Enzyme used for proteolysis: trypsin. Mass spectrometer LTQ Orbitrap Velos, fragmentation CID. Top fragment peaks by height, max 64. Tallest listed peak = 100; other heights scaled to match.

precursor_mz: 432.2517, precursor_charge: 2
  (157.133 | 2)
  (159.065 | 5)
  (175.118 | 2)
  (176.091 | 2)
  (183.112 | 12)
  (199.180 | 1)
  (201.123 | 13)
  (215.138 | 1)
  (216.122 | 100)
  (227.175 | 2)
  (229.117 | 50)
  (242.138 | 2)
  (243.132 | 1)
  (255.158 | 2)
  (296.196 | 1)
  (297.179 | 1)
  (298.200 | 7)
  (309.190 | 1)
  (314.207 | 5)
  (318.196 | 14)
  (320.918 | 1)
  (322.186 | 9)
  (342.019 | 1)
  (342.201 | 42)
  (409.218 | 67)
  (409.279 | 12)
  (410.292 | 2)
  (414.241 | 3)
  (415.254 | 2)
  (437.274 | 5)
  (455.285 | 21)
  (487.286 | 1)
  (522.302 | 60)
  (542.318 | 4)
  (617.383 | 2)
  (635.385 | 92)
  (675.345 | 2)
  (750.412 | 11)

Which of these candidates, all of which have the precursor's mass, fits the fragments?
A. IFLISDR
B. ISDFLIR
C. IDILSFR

Option C: IDILSFR. Matches (b and y ions) = 2 for A, 3 for B and 11 for C.

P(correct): 99%
Assigned peaks:
175.118  y1
199.180  int IL-28
201.123  a2
227.175  int IL
229.117  b2
309.190  y5-18^2+
314.207  a3
318.196  y5^2+
322.186  y2
342.201  b3
409.218  y3
437.274  b4-18
455.285  b4
522.302  y4
542.318  b5
635.385  y5
750.412  y6